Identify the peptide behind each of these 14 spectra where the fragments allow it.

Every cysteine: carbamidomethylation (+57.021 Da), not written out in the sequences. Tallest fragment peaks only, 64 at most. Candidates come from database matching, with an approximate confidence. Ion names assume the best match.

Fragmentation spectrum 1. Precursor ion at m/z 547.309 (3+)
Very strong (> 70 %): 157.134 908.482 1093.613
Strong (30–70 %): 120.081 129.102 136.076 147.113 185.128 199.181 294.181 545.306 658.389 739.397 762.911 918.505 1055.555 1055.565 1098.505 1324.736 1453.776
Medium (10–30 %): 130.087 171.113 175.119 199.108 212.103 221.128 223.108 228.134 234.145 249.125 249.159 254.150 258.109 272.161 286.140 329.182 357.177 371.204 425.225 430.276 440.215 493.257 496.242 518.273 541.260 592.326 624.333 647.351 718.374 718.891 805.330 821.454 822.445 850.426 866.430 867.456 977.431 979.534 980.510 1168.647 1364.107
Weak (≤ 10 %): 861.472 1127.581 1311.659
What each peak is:
  129.102 y1-H2O
  130.087 y1-NH3
  136.076 imm. Y
  147.113 y1
  157.134 a2
  185.128 b2
  234.145 y2
  254.150 int. GLT-H2O
  258.109 int. AEG
  272.161 int. GLT
  286.140 int. EGV
  357.177 int. AEGV
  371.204 y3
  647.351 y5
  762.911 y14^2+
  918.505 y8
  1055.565 y9
  1168.647 y10
  1324.736 y12
  1453.776 y13
Proposed peptide: IAEGVLHGLTYLHSK as its M+2 isotope
P(correct): 99%
Molecular formula: C75H120N20O21
Protein: MEK1 (mek1, A0A8S8ZES9)
Protein positions: 328-342
Taxon: Sordaria macrospora
Measured neutral mass: 1638.905 Da (M+2 peak)
Stretches of unproven order: G4-V5, G8-T10, Y11-L12

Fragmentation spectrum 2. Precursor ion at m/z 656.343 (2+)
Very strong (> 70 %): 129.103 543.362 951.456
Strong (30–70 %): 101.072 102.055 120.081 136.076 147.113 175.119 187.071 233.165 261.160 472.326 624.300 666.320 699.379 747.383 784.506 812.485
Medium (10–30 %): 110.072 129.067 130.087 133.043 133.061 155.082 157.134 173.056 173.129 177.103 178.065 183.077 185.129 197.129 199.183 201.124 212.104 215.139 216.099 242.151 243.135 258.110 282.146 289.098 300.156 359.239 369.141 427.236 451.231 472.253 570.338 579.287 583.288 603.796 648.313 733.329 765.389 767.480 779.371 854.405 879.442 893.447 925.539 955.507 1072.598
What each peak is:
  102.055 imm. E
  120.081 imm. F
  136.076 imm. Y
  175.119 y1
  233.165 a2
  261.160 b2
  779.371 y7-H2O
  854.405 y8
  951.456 y9
  955.507 b10-H2O
Proposed peptide: FLVPGTAAESYR as its M+1 isotope
P(correct): 60%
Measured neutral mass: 1310.671 Da (M+1 peak)

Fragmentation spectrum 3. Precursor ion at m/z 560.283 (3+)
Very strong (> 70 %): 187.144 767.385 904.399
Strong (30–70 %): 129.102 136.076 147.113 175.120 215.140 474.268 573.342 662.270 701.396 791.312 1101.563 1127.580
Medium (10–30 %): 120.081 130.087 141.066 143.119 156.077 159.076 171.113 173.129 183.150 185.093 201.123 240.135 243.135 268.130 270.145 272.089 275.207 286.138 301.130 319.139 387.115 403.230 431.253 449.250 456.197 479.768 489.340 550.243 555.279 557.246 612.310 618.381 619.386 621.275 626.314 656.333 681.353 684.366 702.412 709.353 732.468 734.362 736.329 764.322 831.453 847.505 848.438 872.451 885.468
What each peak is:
  136.076 imm. Y
  156.077 y1
  171.113 a2
  240.135 int. PAA
  268.130 b3-H2O
  270.145 int. TPA
  286.138 b3
  301.130 y2-H2O
  319.139 y2
  449.250 int. PLTH
  456.197 y3
  555.279 b6
  557.246 y4
  612.310 int. PLTHY
  626.314 b7
  709.353 b8-H2O
  767.385 y6
Proposed peptide: TPSTPAATGQPLTHYH
P(correct): 90%
Molecular formula: C74H111N21O24
Protein: Reticulon-like protein (SMACR_00989, A0A8S8ZN34)
Protein positions: 74-89
Taxon: Sordaria macrospora
Measured neutral mass: 1677.827 Da
Termini: one end was not made by the enzyme
Stretches of unproven order: T1-S3, T4-A6, T8-Q10, P11-L12

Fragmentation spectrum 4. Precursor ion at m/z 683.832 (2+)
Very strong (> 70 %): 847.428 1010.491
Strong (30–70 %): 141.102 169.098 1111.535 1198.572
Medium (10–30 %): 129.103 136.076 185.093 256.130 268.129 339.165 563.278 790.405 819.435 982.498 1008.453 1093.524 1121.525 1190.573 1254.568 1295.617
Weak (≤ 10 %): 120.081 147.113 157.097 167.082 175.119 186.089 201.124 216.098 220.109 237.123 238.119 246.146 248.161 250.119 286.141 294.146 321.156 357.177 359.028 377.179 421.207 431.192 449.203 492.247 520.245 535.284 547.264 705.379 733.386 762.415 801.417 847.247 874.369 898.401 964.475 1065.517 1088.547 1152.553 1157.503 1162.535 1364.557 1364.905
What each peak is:
  136.076 imm. Y
  141.102 a2
  157.097 int. PS-CO
  167.082 int. PS-H2O
  169.098 b2
  175.119 y1
  185.093 int. PS
  201.124 int. LS
  238.119 b3-H2O
  256.130 b3
  268.129 int. PST-H2O
  286.141 int. PST
  339.165 b4-H2O
  357.177 b4
  377.179 y3
  449.203 int. PSTY
  492.247 a5
  520.245 b5
  547.264 y11-H2O^2+
  563.278 y5
  733.386 y7
  790.405 y8
  847.428 y9
  1010.491 y10
  1093.524 y11-H2O
  1111.535 y11
  1198.572 y12
  1295.617 y13
Proposed peptide: APSTYGGGLSVS(+27.99)SR
P(correct): 45%
Also possible: APSTYGGGLSVSS(+27.99)R (prob. 45%)
Protein: Keratin, type I cytoskeletal 16 (KRT16, P08779)
Protein positions: 42-55
Taxon: Homo sapiens
Measured neutral mass: 1365.649 Da

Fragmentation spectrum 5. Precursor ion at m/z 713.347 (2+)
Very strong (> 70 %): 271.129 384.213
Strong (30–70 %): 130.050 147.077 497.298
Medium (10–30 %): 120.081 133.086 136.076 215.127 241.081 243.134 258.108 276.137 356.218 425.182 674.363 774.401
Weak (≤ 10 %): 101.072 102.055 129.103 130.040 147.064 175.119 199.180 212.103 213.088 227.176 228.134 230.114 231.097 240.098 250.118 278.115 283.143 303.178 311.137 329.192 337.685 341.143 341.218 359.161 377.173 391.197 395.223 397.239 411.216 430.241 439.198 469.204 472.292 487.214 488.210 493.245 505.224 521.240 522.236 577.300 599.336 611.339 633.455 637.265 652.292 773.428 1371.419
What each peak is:
  101.072 imm. Q
  102.055 imm. E
  120.081 imm. F
  130.050 a1
  136.076 imm. Y
  147.077 y1
  199.180 int. IL-CO
  212.103 int. QT-H2O
  213.088 int. TE-H2O
  227.176 int. IL
  228.134 int. LN
  230.114 int. QT
  231.097 int. TE
  243.134 a2
  250.118 int. NY-CO
  258.108 y2-H2O
  271.129 b2
  276.137 int. FQ
  278.115 int. NY
  283.143 int. YF-CO
  311.137 int. YF
  341.218 int. LLN
  356.218 a3
  359.161 y3-H2O
  377.173 y3
  384.213 b3
  391.197 int. LNY
  425.182 int. NYF
  439.198 int. YFQ
  487.214 y4-H2O
  497.298 b4
  505.224 y4
  611.339 b5
  652.292 y5
  774.401 b6
Proposed peptide: (+27.99)-EILLNYFQTEQ
P(correct): 90%
Molecular formula: C65H96N14O22
Protein: 40S ribosomal protein S12 (SMACR_02194, A0A8S8ZUY9)
Protein positions: 138-148
Taxon: Sordaria macrospora
Measured neutral mass: 1424.679 Da
Stretches of unproven order: E1-I2, T9-E10

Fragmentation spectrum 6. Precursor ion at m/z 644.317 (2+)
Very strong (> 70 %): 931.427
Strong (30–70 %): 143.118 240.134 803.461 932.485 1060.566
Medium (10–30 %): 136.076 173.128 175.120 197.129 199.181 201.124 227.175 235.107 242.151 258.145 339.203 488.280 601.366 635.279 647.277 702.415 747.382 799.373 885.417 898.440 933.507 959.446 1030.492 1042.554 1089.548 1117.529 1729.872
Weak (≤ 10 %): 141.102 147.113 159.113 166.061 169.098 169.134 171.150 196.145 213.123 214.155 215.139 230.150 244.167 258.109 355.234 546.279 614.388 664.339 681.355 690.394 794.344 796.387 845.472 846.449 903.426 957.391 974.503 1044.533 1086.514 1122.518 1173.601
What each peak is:
  173.128 a2
  175.120 y1
  201.124 b2
  488.280 b5
  799.373 y6
  898.440 y7
  1086.514 y9
Proposed peptide: ISSTVSFENFR as its M+1 isotope
P(correct): 45%
Measured neutral mass: 1286.619 Da (M+1 peak)

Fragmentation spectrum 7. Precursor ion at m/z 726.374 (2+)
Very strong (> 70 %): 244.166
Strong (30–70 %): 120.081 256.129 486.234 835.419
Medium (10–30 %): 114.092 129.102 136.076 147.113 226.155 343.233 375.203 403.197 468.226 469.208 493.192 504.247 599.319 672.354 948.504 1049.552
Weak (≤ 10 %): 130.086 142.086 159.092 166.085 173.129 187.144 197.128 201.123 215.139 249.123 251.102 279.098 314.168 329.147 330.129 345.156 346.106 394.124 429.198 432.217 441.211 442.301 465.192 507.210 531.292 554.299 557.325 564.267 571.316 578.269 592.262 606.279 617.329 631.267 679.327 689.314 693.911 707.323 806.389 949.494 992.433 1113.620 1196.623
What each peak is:
  114.092 a1
  120.081 imm. F
  129.102 y1-H2O
  130.086 y1-NH3
  136.076 imm. Y
  142.086 b1
  147.113 y1
  187.144 int. TL-CO
  197.128 int. VP
  215.139 int. TL
  226.155 y2-H2O
  244.166 y2
  249.123 int. FT
  251.102 int. YD-CO
  256.129 b2
  279.098 int. YD
  314.168 int. DVV
  330.129 int. DDV
  343.233 y3
  375.203 a3
  394.124 int. YDD
  403.197 b3
  429.198 int. DDVV
  442.301 y4
  486.234 b4-H2O
  493.192 int. YDDV
  504.247 b4
  507.210 int. LYDD
  557.325 y5
  599.319 b5-H2O
  617.329 b5
  672.354 y6
  835.419 y7
  948.504 y8
  992.433 b8-H2O
  1049.552 y9
  1196.623 y10
Proposed peptide: (+27.99)-INFTLYDDVVPK
P(correct): 90%
Molecular formula: C68H102N14O21
Protein: Peptidyl-prolyl cis-trans isomerase (SMACR_01404, A0A8S8ZUD7)
Protein positions: 75-86
Taxon: Sordaria macrospora
Measured neutral mass: 1450.733 Da
Stretches of unproven order: none

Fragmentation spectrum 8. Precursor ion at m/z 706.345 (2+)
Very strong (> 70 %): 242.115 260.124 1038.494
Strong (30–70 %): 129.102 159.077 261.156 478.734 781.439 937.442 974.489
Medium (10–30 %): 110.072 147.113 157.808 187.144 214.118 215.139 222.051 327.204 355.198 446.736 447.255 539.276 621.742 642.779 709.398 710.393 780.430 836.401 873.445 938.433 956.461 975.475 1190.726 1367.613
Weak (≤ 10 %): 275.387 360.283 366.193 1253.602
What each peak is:
  129.102 y1-H2O
  147.113 y1
  159.077 b2
  187.144 int. TL-CO
  214.118 int. VN
  215.139 int. TL
  242.115 b3-H2O
  260.124 b3
  261.156 y2
  355.198 b4-H2O
  447.255 y4
  836.401 y7
  873.445 y8-CH4SO
  937.442 y8
  974.489 y9-CH4SO
  1038.494 y9
Proposed peptide: TGTLTTNQM(+15.99)SVNK as its M+1 isotope
P(correct): 99%
Molecular formula: C56H99N17O23S
Protein: Calcium-transporting ATPase (SMACR_04583, A0A8S8ZYZ3)
Protein positions: 350-362
Taxon: Sordaria macrospora
Measured neutral mass: 1410.675 Da (M+1 peak)
Stretches of unproven order: T1-G2, N7-M9, S10-V11

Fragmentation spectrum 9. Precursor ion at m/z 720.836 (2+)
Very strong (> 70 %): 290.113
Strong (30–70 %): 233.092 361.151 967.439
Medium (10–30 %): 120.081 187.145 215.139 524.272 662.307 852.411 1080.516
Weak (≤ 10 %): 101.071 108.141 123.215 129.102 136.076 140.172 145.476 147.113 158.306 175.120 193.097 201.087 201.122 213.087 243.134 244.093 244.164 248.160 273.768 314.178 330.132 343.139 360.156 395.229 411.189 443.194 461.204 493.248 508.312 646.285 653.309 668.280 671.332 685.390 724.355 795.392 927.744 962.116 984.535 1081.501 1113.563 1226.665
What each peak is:
  120.081 imm. F
  129.102 y1-H2O
  147.113 y1
  201.087 int. AE
  233.092 b2
  244.093 int. DGA
  248.160 y2
  290.113 b3
  330.132 int. AEE
  343.139 b4-H2O
  361.151 b4
  395.229 y3
  524.272 y4
  646.285 b7
  653.309 y5
  724.355 y6
  795.392 y7
  852.411 y8
  967.439 y9
  1080.516 y10
Proposed peptide: (+27.99)-FGGALDGAAEEFTK
P(correct): 90%
Molecular formula: C64H93N15O23
Protein: ATP citrate synthase (acl1, A0A8S8ZNB4)
Protein positions: 495-508
Taxon: Sordaria macrospora
Measured neutral mass: 1439.657 Da
Stretches of unproven order: F1-G2

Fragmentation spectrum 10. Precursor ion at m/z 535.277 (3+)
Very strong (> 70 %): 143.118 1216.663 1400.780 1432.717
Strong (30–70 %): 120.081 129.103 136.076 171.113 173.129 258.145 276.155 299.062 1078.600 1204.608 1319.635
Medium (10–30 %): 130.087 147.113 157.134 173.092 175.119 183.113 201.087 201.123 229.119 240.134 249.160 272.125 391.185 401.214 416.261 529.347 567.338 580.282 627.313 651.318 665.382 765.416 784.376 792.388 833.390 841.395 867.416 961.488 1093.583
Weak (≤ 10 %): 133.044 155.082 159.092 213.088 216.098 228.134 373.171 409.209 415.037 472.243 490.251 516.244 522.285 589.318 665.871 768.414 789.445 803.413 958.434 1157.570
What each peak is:
  129.103 y1-H2O
  130.087 y1-NH3
  143.118 a2
  147.113 y1
  171.113 b2
  258.145 y2-H2O
  276.155 y2
  373.171 y3-H2O
  391.185 y3
  472.243 y4-H2O
  490.251 y4
  589.318 y5
  651.318 y12-H2O^2+
  833.390 y7
  961.488 y8
  1204.608 y11
  1319.635 y12
  1432.717 y13
Proposed peptide: GLLDSGVKEDVVDEK as its M+1 isotope
P(correct): 99%
Molecular formula: C68H115N17O27
Protein: Signal recognition particle receptor subunit beta (SMACR_09603, A0A8S8ZKY3)
Protein positions: 288-302
Taxon: Sordaria macrospora
Measured neutral mass: 1602.809 Da (M+1 peak)
Stretches of unproven order: G1-L2, S5-V7, E9-D10

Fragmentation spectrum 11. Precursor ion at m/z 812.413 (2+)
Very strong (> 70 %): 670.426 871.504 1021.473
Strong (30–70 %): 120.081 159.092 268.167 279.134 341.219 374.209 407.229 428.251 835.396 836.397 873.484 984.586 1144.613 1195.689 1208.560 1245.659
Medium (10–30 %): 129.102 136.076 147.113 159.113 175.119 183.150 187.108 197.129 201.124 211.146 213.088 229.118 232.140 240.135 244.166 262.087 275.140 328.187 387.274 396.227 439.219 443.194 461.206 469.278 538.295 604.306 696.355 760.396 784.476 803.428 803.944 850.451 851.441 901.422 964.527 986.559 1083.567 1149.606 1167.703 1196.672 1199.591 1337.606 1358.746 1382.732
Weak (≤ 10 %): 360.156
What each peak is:
  120.081 imm. F
  175.119 y1
  213.088 b2-H2O
  360.156 b3-H2O
  387.274 y3
  461.206 b4-H2O
  670.426 y6
  784.476 y7
  871.504 y8
  984.586 y9
  1144.613 y10
  1245.659 y11
Proposed peptide: ETFTCISNPSVVLR as its M+1 isotope
P(correct): 99%
Molecular formula: C70H115N19O23S
Protein: Glucosidase 2 subunit beta (SMACR_03320, A0A8S9A274)
Protein positions: 41-54
Taxon: Sordaria macrospora
Measured neutral mass: 1622.811 Da (M+1 peak)
Stretches of unproven order: E1-F3, P9-V11, V12-L13

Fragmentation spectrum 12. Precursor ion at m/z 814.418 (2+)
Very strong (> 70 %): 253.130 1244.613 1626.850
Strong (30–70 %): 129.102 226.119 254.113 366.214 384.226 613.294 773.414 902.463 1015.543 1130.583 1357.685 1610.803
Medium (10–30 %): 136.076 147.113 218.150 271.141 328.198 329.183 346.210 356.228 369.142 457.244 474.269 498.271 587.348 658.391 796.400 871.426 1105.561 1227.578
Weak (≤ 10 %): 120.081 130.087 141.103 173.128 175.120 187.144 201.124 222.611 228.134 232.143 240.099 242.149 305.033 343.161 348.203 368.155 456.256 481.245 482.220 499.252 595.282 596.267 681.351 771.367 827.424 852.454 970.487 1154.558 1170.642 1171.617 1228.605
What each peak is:
  129.102 y1-H2O
  130.087 y1-NH3
  147.113 y1
  201.124 y2-NH3
  218.150 y2
  228.134 int. LN
  242.149 int. LQ
  253.130 b2-H2O
  254.113 b2-NH3
  271.141 b2
  328.198 y3-H2O
  329.183 y3-NH3
  343.161 int. LND
  346.210 y3
  356.228 a3
  366.214 b3-H2O
  384.226 b3
  456.256 y4-H2O
  457.244 y4-NH3
  474.269 y4
  481.245 b4-NH3
  498.271 b4
  587.348 y5
  595.282 b5-H2O
  596.267 b5-NH3
  613.294 b5
  658.391 y6
  773.414 y7
  902.463 y8
  1015.543 y9
  1130.583 y10
  1154.558 b10
  1227.578 y11-NH3
  1244.613 y11
  1357.685 y12
Proposed peptide: (+27.99)-NKLNDLEDALQQAK
P(correct): 90%
Molecular formula: C68H114N20O26
Protein: Keratin, type II cytoskeletal 1 (KRT1, P04264)
Protein positions: 442-455
Taxon: Homo sapiens
Measured neutral mass: 1626.821 Da
Stretches of unproven order: N1-K2

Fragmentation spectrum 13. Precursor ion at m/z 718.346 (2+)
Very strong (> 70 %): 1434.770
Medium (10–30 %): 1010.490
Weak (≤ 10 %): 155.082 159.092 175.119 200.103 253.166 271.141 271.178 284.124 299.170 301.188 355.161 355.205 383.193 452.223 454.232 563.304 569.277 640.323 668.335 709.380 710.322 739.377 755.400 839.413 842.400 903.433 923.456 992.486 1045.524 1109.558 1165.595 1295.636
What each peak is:
  175.119 y1
  1045.524 y9
Proposed peptide: M(+15.99)ELNNTLEAIDR as its M+1 isotope
P(correct): 35%
Measured neutral mass: 1434.677 Da (M+1 peak)

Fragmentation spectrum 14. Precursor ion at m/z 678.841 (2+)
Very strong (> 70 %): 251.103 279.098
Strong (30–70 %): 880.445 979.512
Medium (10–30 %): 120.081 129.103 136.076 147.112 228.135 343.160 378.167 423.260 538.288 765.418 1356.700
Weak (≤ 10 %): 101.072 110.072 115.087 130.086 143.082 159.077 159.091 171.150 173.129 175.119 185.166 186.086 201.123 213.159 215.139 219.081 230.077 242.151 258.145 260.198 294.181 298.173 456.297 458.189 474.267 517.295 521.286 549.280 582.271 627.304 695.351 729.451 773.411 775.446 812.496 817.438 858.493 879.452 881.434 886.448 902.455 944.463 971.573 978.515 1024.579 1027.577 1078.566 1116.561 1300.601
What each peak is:
  129.103 y1-H2O
  130.086 y1-NH3
  136.076 imm. Y
  147.112 y1
  228.135 int. NI
  230.077 int. N(+0.98)N
  251.103 a2
  260.198 y2
  279.098 b2
  343.160 int. N(+0.98)NI
  378.167 b3
  423.260 y3
  458.189 int. N(+0.98)NID
  538.288 y4
  765.418 y6
  880.445 y7
  979.512 y8
  1078.566 y9
Proposed peptide: DYVVN(+0.98)NIDYLK
P(correct): 95%
Molecular formula: C62H93N13O21
Protein: Fructose-bisphosphate aldolase (SMACR_08213, A0A8S8ZDL3)
Protein positions: 305-315
Taxon: Sordaria macrospora
Measured neutral mass: 1355.667 Da
Stretches of unproven order: D1-Y2, N6-I7

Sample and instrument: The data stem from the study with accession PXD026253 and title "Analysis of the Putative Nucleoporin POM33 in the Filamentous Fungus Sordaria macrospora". organism=Sordaria macrospora. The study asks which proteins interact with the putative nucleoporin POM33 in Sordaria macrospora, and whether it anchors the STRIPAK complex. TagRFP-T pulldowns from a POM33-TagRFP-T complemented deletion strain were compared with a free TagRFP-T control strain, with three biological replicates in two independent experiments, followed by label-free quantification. Enzyme used for proteolysis: trypsin. Note that the instrument was Q Exactive HF. These are deconvoluted peaks, so an ion of higher charge, the precursor included, can appear at its 1+ m/z.